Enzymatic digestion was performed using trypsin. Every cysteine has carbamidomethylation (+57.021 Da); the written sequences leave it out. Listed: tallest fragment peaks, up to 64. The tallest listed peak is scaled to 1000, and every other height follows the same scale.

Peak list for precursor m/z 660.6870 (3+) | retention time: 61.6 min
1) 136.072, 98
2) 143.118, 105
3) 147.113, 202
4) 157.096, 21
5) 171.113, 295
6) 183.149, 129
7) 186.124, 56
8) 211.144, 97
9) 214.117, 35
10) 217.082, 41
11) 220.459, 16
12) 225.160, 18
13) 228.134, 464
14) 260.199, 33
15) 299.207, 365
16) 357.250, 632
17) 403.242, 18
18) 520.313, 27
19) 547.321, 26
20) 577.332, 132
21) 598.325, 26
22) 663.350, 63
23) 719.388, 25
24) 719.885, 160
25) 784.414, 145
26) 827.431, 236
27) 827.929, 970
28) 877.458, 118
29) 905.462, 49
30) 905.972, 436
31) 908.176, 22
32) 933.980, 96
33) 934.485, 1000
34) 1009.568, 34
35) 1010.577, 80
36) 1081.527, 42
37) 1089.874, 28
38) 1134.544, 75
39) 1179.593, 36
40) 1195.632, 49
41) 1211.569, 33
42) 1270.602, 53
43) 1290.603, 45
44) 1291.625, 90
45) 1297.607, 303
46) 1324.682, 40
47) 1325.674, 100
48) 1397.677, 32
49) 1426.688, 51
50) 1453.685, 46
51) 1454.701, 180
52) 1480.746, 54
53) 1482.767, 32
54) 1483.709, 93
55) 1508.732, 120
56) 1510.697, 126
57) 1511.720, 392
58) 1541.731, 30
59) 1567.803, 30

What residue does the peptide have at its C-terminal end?
That is lysine (K).

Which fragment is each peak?
- 147.113: y(1)
- 260.199: y(2)
- 357.250: y(3)
- 520.313: y(4)
- 577.332: y(5)
- 1009.568: y(8)
- 1195.632: y(10)
- 598.325: y(10)^2+
- 1324.682: y(11)
- 719.388: y(12)^2+
- 827.431: y(14)^2+
- 905.462: y(16)^2+
- 933.980: y(17)^2+
- 171.113: b(2)
- 228.134: b(3)
- 143.118: a(2)
- 214.117: internal GGV

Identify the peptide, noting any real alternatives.
LGGVSELEADRYLGYPIK [0.99]